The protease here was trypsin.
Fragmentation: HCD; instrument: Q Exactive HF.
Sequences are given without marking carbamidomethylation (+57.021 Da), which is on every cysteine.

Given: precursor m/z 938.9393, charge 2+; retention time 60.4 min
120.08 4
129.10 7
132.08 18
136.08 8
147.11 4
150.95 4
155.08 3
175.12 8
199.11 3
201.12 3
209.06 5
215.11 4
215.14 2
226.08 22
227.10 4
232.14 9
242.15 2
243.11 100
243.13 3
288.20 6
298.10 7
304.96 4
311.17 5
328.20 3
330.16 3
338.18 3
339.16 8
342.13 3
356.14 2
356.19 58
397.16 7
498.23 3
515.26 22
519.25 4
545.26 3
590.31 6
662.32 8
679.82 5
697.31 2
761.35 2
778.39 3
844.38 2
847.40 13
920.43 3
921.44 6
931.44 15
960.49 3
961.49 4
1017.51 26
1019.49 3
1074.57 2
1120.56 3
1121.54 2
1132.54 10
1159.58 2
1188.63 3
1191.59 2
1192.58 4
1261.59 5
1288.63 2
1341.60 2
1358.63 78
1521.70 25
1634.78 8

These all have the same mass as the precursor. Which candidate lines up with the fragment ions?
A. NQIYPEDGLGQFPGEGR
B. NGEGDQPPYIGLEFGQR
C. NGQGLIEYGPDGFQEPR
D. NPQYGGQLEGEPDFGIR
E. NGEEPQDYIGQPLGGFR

A, namely NQIYPEDGLGQFPGEGR. Series b and y, matched ions: 17 for A, 2 for B, 1 for C, 3 for D and 1 for E.

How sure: 0.99
Peaks accounted for: y(1) at 175.12; y(2) at 232.14; y(5) at 515.26; y(6) at 662.32; y(8) at 847.40; y(9) at 960.49; y(10) at 1017.51; y(11) at 1132.54; y(12) at 1261.59; y(13) at 1358.63; y(13)++ at 679.82; y(14) at 1521.70; y(14)++ at 761.35; y(15) at 1634.78; b(2) at 243.11; b(3) at 356.19; b(4) at 519.25; y(5)-NH3 at 498.23; y(13)-NH3 at 1341.60; b(2)-NH3 at 226.08; b(3)-H2O at 338.18; b(3)-NH3 at 339.16; a(2) at 215.11; a(3) at 328.20; PG internal at 155.08; PE-CO internal at 199.11; PE internal at 227.10; QI internal at 242.15; PED internal at 342.13; F immonium at 120.08; Y immonium at 136.08